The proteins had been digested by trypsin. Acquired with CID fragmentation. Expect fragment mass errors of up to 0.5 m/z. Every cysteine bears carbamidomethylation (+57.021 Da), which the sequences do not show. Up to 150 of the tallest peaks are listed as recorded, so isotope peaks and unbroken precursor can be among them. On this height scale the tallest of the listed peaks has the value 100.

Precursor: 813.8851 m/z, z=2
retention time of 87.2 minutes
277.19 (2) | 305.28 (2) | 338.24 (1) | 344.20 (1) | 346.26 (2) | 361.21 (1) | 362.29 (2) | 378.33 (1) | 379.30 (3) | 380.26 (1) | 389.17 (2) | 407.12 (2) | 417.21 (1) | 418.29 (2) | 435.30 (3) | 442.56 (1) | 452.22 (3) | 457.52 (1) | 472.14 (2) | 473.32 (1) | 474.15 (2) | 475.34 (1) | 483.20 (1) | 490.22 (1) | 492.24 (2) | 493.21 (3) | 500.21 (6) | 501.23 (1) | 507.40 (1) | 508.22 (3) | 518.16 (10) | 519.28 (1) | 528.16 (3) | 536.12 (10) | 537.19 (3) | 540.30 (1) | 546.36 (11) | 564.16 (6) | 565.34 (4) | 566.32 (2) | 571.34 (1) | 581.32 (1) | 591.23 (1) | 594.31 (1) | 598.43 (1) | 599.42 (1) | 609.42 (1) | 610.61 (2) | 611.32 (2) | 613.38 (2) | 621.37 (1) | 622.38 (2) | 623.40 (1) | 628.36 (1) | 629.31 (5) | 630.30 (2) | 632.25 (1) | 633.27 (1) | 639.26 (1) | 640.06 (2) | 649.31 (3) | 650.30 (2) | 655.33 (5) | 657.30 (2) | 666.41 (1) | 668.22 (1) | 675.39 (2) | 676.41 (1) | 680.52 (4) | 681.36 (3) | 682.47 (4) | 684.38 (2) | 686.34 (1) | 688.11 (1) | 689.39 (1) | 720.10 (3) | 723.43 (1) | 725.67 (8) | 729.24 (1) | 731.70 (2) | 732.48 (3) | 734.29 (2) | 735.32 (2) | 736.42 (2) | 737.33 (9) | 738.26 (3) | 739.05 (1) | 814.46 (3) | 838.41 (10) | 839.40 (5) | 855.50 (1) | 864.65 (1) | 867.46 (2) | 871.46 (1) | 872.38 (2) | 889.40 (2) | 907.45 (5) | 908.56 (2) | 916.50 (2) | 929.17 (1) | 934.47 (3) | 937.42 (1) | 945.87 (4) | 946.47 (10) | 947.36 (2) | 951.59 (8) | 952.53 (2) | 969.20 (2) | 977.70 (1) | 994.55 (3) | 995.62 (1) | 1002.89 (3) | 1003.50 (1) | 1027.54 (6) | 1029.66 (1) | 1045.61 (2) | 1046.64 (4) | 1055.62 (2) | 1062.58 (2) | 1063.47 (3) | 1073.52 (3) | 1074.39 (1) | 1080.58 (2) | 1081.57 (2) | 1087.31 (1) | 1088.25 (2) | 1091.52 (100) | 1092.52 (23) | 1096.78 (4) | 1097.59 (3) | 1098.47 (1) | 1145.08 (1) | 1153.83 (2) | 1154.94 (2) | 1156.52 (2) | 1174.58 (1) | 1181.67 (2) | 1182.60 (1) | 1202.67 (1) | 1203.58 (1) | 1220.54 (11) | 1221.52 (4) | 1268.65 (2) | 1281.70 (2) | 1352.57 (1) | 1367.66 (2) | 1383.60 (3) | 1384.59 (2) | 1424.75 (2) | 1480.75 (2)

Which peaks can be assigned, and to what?
493.21 (y4), 564.16 (y5), 907.45 (y8), 994.55 (y9), 1091.52 (y10), 546.36 (y10(2+)), 1220.54 (y11), 684.38 (y12(2+)), 1424.75 (y13), 407.12 (b4), 536.12 (b5), 934.47 (b9), 1063.47 (b10), 1480.75 (b14), 889.40 (y8-H2O), 1073.52 (y10-H2O), 518.16 (b5-H2O), 916.50 (b9-H2O), 508.22 (a5), 519.28 (b5-H2O 13C), 537.19 (b5 13C), 908.56 (y8 13C), 995.62 (y9 13C), 1074.39 (y10-H2O 13C), 1092.52 (y10 13C), 1221.52 (y11 13C)

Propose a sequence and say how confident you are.
TTGFEPSTLEAM[Oxidation]AQK 99%

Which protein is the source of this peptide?
Glycosyltransferase (B9G79_14890, A0A1Z3NBD5, Bdellovibrio bacteriovorus), residues 318 to 332 (other genes whose proteins hold it: 1).

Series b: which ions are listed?
b4, b5, b9, b10 and b14.